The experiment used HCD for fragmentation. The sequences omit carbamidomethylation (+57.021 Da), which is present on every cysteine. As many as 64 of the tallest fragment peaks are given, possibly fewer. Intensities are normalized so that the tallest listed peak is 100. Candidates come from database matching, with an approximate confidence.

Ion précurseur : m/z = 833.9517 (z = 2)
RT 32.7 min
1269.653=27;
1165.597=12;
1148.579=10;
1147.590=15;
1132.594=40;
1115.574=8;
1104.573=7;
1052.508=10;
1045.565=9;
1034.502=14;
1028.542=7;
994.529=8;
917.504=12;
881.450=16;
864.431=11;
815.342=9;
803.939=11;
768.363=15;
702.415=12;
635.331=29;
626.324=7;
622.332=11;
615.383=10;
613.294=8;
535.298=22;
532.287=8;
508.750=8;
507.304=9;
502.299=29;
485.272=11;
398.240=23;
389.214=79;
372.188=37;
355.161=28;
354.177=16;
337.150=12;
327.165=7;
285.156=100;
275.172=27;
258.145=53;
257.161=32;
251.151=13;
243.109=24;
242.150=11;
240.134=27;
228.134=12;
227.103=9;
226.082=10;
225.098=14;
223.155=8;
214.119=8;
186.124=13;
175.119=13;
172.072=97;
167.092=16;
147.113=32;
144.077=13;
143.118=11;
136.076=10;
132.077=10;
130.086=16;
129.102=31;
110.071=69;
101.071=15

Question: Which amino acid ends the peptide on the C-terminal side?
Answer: Lysine, written K.

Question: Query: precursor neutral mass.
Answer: 1665.889 Da, the result of (m/z minus 1.00728) times 2.

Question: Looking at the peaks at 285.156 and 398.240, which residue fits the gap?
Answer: Observed difference: 113.084. Matching residue: leucine or isoleucine (L/I). Residue mass: 113.084.

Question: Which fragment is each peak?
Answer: 147.113 is y1 +K, 275.172 is y2 +Q, 389.214 is y3 +N, 502.299 is y4 +I, 615.383 is y5 +L, 702.415 is y6 +S, 917.504 is y8 +NT, 1045.565 is y9 +Q, 1132.594 is y10 +S, 1269.653 is y11 +H, 635.331 is y11(2+), 172.072 is b1 +[Carbamyl]-Q, 285.156 is b2 +L, 398.240 is b3 +L, 535.298 is b4 +H, 622.332 is b5 +S, 864.431 is b7 +QN, 1052.508 is b9 +TS, 1165.597 is b10 +L, 129.102 is y1-H2O, 130.086 is y1-NH3, 258.145 is y2-NH3, 372.188 is y3-NH3, 485.272 is y4-NH3, 1028.542 is y9-NH3, 1115.574 is y10-NH3, 626.324 is y11-H2O(2+), 1034.502 is b9-H2O, 1147.590 is b10-H2O, 1148.579 is b10-NH3, 144.077 is a1, 257.161 is a2, 507.304 is a4, 223.155 is int. LH-CO, 225.098 is int. HS, 228.134 is int. IN, 243.109 is int. QN, 251.151 is int. LH, 101.071 is Q immonium, 110.071 is H immonium

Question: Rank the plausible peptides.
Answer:
#1 [Carbamyl]-QLLHSQNTSLINQK (0.99)

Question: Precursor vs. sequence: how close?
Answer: Against the calculated m/z of 833.9472, the error is +5.4 ppm.